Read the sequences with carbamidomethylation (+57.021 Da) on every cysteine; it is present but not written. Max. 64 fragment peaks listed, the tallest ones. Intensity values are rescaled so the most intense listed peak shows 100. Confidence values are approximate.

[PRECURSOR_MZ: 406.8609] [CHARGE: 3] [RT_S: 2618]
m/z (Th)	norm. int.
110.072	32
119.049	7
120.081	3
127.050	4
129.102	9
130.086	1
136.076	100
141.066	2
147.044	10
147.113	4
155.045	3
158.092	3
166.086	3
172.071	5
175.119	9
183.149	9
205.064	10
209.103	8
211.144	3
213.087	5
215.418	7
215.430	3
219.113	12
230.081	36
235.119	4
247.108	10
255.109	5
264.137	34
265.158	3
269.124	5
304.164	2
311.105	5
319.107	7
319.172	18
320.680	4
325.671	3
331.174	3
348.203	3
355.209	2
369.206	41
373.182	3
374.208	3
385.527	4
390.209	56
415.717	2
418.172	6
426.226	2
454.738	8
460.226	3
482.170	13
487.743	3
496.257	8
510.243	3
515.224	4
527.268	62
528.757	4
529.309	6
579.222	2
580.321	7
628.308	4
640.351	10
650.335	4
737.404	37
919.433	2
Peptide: YM(ox)GNPLHAGSR
Reliability: near certain
Cleavages seen: 8 of 10
Ion assignments: H immonium = 110.072; Y immonium = 136.076; y1-NH3+ = 158.092; int. GN = 172.071; y1+ = 175.119; int. PL-CO = 183.149; int. M(ox)G = 205.064; int. HA = 209.103; int. PL = 211.144; b2-CH4SO+ = 247.108; y5++ = 264.137; int. GNP = 269.124; b2+ = 311.105; int. M(ox)GN = 319.107; y3+ = 319.172; y6++ = 320.680; int. PLH = 348.203; y7++ = 369.206; y4-NH3+ = 373.182; precursor-CH4SO+++ = 385.527; y4+ = 390.209; b4-CH4SO+ = 418.172; y8++ = 426.226; y9++ = 454.738; b4+ = 482.170; y5-NH3+ = 510.243; b5-CH4SO+ = 515.224; y5+ = 527.268; b5+ = 579.222; b6-CH4SO+ = 628.308; y6+ = 640.351; y7+ = 737.404

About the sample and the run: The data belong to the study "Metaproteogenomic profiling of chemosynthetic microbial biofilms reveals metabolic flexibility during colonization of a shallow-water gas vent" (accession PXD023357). Proteins extracted in Laemmli buffer with DTT, sonication, 95 °C, then urea; SDS-PAGE in-gel tryptic digest; label-free nanoLC-MS/MS on C18 with Q Exactive HF, data-dependent top-20 HCD; X!Tandem search against metagenomes. Conditions of this sample: organism: microbial mat metagenome (Epsilon- and Gammaproteobacteria); material: filamentous microbial biofilm; setting: shallow-water marine gas vent, about 3 m depth; extract: total protein, Laemmli buffer and urea, in-gel trypsin digest; method: label-free nanoLC-MS/MS, C18, Q Exactive HF, data-dependent acquisition. Protein digestion was performed with trypsin.